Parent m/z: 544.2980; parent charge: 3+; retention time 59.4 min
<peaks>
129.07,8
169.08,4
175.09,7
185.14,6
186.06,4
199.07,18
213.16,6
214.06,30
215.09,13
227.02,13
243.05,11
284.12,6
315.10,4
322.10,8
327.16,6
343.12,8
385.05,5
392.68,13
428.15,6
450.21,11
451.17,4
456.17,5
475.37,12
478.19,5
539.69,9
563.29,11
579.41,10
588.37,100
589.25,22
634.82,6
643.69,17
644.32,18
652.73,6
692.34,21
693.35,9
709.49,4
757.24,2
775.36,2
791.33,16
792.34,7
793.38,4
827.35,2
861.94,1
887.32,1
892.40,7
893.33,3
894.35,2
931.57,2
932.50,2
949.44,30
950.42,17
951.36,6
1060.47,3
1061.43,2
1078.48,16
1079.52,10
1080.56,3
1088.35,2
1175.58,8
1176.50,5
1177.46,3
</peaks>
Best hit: GGVLEPEGTVEIKFR (firm, 99%)
Mass error: -0.3 ppm
Matched intensity: 69%
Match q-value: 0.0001
Neutral mass: 1629.872 Da
Order not shown by the fragments: G1-V3
Peak assignments:
<peaks>
129.07,8 = ?
169.08,4 = ?
175.09,7 = y(1)
185.14,6 = ?
186.06,4 = ?
199.07,18 = ?
213.16,6 = ?
214.06,30 = b(3)
215.09,13 = ?
227.02,13 = ?
243.05,11 = ?
284.12,6 = ?
315.10,4 = ?
322.10,8 = y(2)
327.16,6 = b(4)
343.12,8 = ?
385.05,5 = ?
392.68,13 = y(10)^3+
428.15,6 = a(5)
450.21,11 = y(3)
451.17,4 = y(3) iso1
456.17,5 = b(5)
475.37,12 = y(8)^2+
478.19,5 = ?
539.69,9 = y(9)^2+
563.29,11 = y(4)
579.41,10 = y(10)-H2O^2+
588.37,100 = y(10)^2+
589.25,22 = ?
634.82,6 = ?
643.69,17 = y(11)-H2O^2+
644.32,18 = ?
652.73,6 = y(11)^2+
692.34,21 = y(5)
693.35,9 = y(5) iso1
709.49,4 = y(12)^2+
757.24,2 = ?
775.36,2 = ?
791.33,16 = y(6)
792.34,7 = y(6) iso1
793.38,4 = ?
827.35,2 = ?
861.94,1 = ?
887.32,1 = ?
892.40,7 = y(7)
893.33,3 = y(7) iso1
894.35,2 = ?
931.57,2 = ?
932.50,2 = y(8)-NH3
949.44,30 = y(8)
950.42,17 = y(8) iso1
951.36,6 = ?
1060.47,3 = y(9)-H2O
1061.43,2 = y(9)-H2O iso1
1078.48,16 = y(9)
1079.52,10 = y(9) iso1
1080.56,3 = ?
1088.35,2 = ?
1175.58,8 = y(10)
1176.50,5 = y(10) iso1
1177.46,3 = ?
</peaks>

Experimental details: In terms of species, the sample is from Xenopus laevis. Sample conditions: material: egg extract; extract: biotinylated H3.3 N-terminal tail peptide pull-down, streptavidin beads. Proteolysis: trypsin. Instrument: Orbitrap Fusion (fragmentation by HCD). Fragment masses are of low resolution, good to about 0.5 m/z.